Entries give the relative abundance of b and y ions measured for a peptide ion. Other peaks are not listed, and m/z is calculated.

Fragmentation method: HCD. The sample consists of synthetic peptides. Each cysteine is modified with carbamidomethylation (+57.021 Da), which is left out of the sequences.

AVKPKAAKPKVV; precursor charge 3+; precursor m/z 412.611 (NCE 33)
[118.086] 0.520 "y1+"
[171.113] 0.340 "b2+"
[217.155] 0.280 "y2+"
[221.655] 0.040 "y4++"
[298.200] 0.100 "b6++"
[299.208] 0.030 "b3+"
[345.250] 0.070 "y3+"
[356.739] 0.050 "y7++"
[420.787] 0.210 "y8++"
[442.302] 0.680 "y4+"
[469.313] 0.930 "y9++"
[510.340] 0.230 "b10++"
[524.355] 0.320 "b5+"
[533.361] 1.000 "y10++"
[559.874] 0.090 "b11++"
[570.397] 0.140 "y5+"
[582.895] 0.080 "y11++"
[595.393] 0.290 "b6+"
[641.434] 0.120 "y6+"
[666.430] 0.040 "b7+"
[712.472] 0.370 "y7+"
[794.525] 0.070 "b8+"
[840.567] 0.240 "y8+"
[937.619] 0.250 "y9+"

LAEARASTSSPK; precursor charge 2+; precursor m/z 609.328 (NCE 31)
[147.113] 0.120 "y1+"
[185.128] 0.090 "b2+"
[244.166] 1.000 "y2+"
[314.171] 0.050 "b3+"
[331.198] 0.140 "y3+"
[452.746] 0.270 "y9++"
[517.267] 0.070 "y10++"
[519.277] 0.060 "y5+"
[552.786] 0.060 "y11++"
[677.346] 0.050 "y7+"
[833.448] 0.050 "y8+"
[887.458] 0.170 "b9+"
[974.490] 0.950 "b10+"
[1033.527] 0.070 "y10+"

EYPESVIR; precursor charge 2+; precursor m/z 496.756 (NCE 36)
[175.119] 0.210 "y1+"
[288.203] 0.070 "y2+"
[293.113] 0.020 "b2+"
[350.703] 0.400 "y6++"
[387.271] 0.060 "y3+"
[474.303] 0.810 "y4+"
[603.346] 0.730 "y5+"
[700.399] 1.000 "y6+"

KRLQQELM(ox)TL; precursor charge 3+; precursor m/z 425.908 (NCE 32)
[132.102] 0.550 "y1+"
[199.647] 0.020 "b3++"
[233.150] 0.310 "y2+"
[263.677] 0.060 "b4++"
[285.203] 0.070 "b2+"
[327.706] 0.080 "b5++"
[392.227] 0.900 "b6++"
[398.287] 0.050 "b3+"
[448.769] 1.000 "b7++"
[522.287] 0.160 "b8++"
[526.346] 0.230 "b4+"
[572.811] 0.020 "b9++"
[654.405] 0.180 "b5+"
[783.447] 0.480 "b6+"
[896.531] 0.220 "b7+"
[1043.567] 0.030 "b8+"

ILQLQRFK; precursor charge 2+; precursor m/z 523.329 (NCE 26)
[147.113] 0.158 "y1+"
[227.175] 0.737 "b2+"
[294.181] 0.053 "y2+"
[355.234] 0.263 "b3+"
[410.245] 0.579 "y6++"
[450.282] 0.105 "y3+"
[466.787] 0.684 "y7++"
[578.341] 0.316 "y4+"
[691.425] 0.631 "y5+"
[752.478] 0.105 "b6+"
[819.484] 1.000 "y6+"
[899.546] 0.053 "b7+"
[932.568] 0.158 "y7+"

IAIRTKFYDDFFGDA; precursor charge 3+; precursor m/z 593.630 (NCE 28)
[185.128] 0.240 "b2+"
[205.082] 0.940 "y2+"
[262.103] 0.210 "y3+"
[298.213] 0.020 "b3+"
[409.172] 0.070 "y4+"
[415.766] 0.020 "b7++"
[454.314] 0.120 "b4+"
[497.298] 0.030 "b8++"
[554.811] 0.220 "b9++"
[612.325] 0.340 "b10++"
[683.456] 0.080 "b6+"
[685.859] 0.840 "b11++"
[759.393] 0.180 "b12++"
[787.904] 0.130 "b13++"
[797.880] 0.020 "y13++"
[830.525] 0.070 "b7+"
[833.399] 0.020 "y14++"
[845.417] 1.000 "b14++"
[993.588] 0.040 "b8+"
[1108.615] 0.050 "b9+"
[1223.642] 0.040 "b10+"
[1370.710] 0.010 "b11+"

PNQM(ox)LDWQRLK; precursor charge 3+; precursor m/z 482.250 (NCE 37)
[147.113] 0.200 "y1+"
[212.103] 0.450 "b2+"
[260.197] 0.100 "y2+"
[272.682] 0.020 "y4++"
[340.162] 0.640 "b3+"
[365.722] 0.220 "y5++"
[416.298] 0.340 "y3+"
[423.235] 0.050 "y6++"
[479.777] 0.080 "y7++"
[487.197] 0.540 "b4+"
[544.357] 0.800 "y4+"
[553.295] 0.040 "y8++"
[593.277] 0.040 "b9++"
[600.281] 0.060 "b5+"
[617.324] 0.030 "y9++"
[674.346] 0.030 "y10++"
[715.308] 0.110 "b6+"
[730.436] 1.000 "y5+"
[845.463] 0.560 "y6+"
[958.547] 0.240 "y7+"
[1105.582] 0.060 "y8+"

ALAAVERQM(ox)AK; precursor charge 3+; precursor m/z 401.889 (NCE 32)
[147.113] 0.343 "y1+"
[185.128] 0.597 "b2+"
[218.150] 0.194 "y2+"
[256.166] 0.104 "b3+"
[325.176] 0.045 "y5++"
[365.185] 0.030 "y3+"
[389.697] 0.060 "y6++"
[439.232] 0.284 "y7++"
[474.750] 0.448 "y8++"
[493.244] 0.030 "y4+"
[510.269] 1.000 "y9++"
[566.811] 0.075 "y10++"
[649.345] 0.075 "y5+"
[778.388] 0.179 "y6+"
[877.456] 0.134 "y7+"
[948.493] 0.060 "y8+"

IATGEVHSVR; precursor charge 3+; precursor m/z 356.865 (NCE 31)
[175.119] 0.640 "y1+"
[185.128] 0.180 "b2+"
[249.643] 0.350 "y4++"
[274.187] 0.100 "y2+"
[299.177] 0.270 "y5++"
[354.687] 0.140 "b7++"
[361.219] 0.600 "y3+"
[363.698] 0.080 "y6++"
[392.209] 0.500 "y7++"
[442.733] 0.620 "y8++"
[478.251] 0.200 "y9++"
[498.278] 1.000 "y4+"
[597.347] 0.510 "y5+"
[708.367] 0.020 "b7+"
[726.389] 0.180 "y6+"
[783.411] 0.520 "y7+"
[884.458] 0.040 "y8+"

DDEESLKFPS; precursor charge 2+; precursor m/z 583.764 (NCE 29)
[106.050] 0.020 "y1+"
[203.103] 1.000 "y2+"
[231.061] 0.410 "b2+"
[350.171] 0.260 "y3+"
[360.104] 0.290 "b3+"
[468.737] 0.020 "y8++"
[478.266] 0.220 "y4+"
[489.146] 0.110 "b4+"
[531.243] 0.020 "b9++"
[576.178] 0.080 "b5+"
[591.350] 0.110 "y5+"
[678.382] 0.220 "y6+"
[689.262] 0.080 "b6+"
[807.425] 0.130 "y7+"
[817.357] 0.050 "b7+"
[936.467] 0.070 "y8+"
[964.426] 0.390 "b8+"

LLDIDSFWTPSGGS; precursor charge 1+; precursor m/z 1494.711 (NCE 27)
[227.175] 0.030 "b2+"
[307.125] 0.020 "y4+"
[342.202] 0.130 "b3+"
[404.178] 1.000 "y5+"
[455.286] 0.040 "b4+"
[505.225] 0.550 "y6+"
[570.313] 0.120 "b5+"
[657.345] 0.080 "b6+"
[691.305] 0.390 "y7+"
[804.414] 0.210 "b7+"
[838.373] 0.050 "y8+"
[925.405] 0.020 "y9+"
[990.493] 0.230 "b8+"
[1091.541] 0.530 "b9+"
[1188.594] 0.020 "b10+"
[1389.668] 0.020 "b13+"

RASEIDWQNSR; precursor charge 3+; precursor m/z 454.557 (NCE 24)
[175.119] 0.050 "y1+"
[228.146] 0.020 "b2+"
[252.630] 0.030 "y4++"
[262.151] 0.090 "y2+"
[279.156] 0.010 "b5++"
[315.178] 0.030 "b3+"
[336.669] 0.010 "b6++"
[345.670] 0.140 "y5++"
[376.194] 0.690 "y3+"
[403.183] 0.020 "y6++"
[429.709] 0.040 "b7++"
[444.220] 0.820 "b4+"
[504.252] 0.720 "y4+"
[557.304] 0.410 "b5+"
[672.331] 1.000 "b6+"
[690.332] 0.330 "y5+"
[805.359] 0.200 "y6+"
[858.410] 0.090 "b7+"